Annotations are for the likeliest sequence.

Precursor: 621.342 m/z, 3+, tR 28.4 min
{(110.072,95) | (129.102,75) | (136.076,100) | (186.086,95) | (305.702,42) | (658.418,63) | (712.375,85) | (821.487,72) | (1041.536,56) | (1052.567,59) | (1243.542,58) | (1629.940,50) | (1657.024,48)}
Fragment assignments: Y immonium at 136.076; b2 at 186.086; H immonium at 110.072; b6 at 712.375; y1-H2O at 129.102; y7 at 821.487; y6 at 658.418; b9 at 1041.536
Top candidate: ANIHYLVTEYGKVNLK
Estimated confidence: 90%
Modifications: none
Molecular formula: C86H136N22O24
Calculated monoisotopic mass: 1861.0098 Da
Matched intensity: 71%
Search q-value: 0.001
Source protein: Butyryl-CoA:acetate CoA-transferase (CPZ25_020360, A0A4P9CD14)
Residues: 395-410
Neutral mass: 1861.004 Da
Stretches of unproven order: A1-N2, I3-L6, V7-E9, G11-K16

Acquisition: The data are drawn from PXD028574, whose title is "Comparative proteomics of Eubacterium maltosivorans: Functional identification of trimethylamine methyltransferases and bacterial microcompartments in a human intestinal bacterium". The sample originates from Eubacterium maltosivorans. Recorded for this sample: material: cells; medium: basal medium with 2.5 g/L peptone and 2.5 g/L yeast extract; treatment: betaine; dose: 20 mM; time: late exponential phase. Protease used: trypsin. Instrument: Orbitrap Exploris 480, HCD.